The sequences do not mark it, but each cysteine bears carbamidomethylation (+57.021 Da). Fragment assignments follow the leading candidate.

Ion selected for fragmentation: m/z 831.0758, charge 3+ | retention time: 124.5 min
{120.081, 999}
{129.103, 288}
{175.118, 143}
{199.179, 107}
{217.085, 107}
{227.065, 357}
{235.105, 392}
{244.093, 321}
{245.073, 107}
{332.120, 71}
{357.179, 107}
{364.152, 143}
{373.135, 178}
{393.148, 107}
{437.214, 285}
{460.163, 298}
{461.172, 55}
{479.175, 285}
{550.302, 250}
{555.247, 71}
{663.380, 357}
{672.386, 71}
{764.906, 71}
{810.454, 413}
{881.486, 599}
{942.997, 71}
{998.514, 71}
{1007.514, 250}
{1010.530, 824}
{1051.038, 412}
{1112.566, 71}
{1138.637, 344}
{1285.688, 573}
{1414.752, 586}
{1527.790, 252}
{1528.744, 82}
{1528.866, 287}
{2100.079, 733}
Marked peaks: imm F = 120.081; y1 = 175.118; a2 = 217.085; b2-H2O = 227.065; internal FS = 235.105; internal DQ = 244.093; b2 = 245.073; internal DQI = 357.179; a3 = 364.152; internal EDQ = 373.135; y3 = 437.214; internal SEDQ = 460.163; b4-H2O = 461.172; b4 = 479.175; y4 = 550.302; y5 = 663.380; y6 = 810.454; y7 = 881.486; y16-NH3^2 = 998.514; y8 = 1010.530; y9 = 1138.637; y10 = 1285.688; y11 = 1414.752; y12 = 1527.790; y17 = 2100.079
Best hit: [Acetyl]-SDFSEDQILEFKEAFLLFDR
Estimated probability: 0.99
Elemental formula: C115H167N25O37
Theoretical neutral mass: 2490.1955 Da
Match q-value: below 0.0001
Observed mass: 2490.206 Da
Residues the ladder does not order: S1-D2, E5-I8, F18-D19

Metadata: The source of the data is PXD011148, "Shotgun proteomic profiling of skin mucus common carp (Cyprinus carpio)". Sample organism: Cyprinus carpio. The study examines how common carp skin mucus proteins change after exposure to the ciliate parasite Ichthyophthirius multifiliis. Fish were exposed by cohabitation with naturally infected gourami, and their skin mucus was sampled at 1 and 9 days post-exposure, alongside non-exposed controls (3 fish per group). Sample conditions: material: skin mucus; treatment: non-exposed control; group: non-exposed control. Protease for the digest: trypsin. The instrument used was TripleTOF 5600.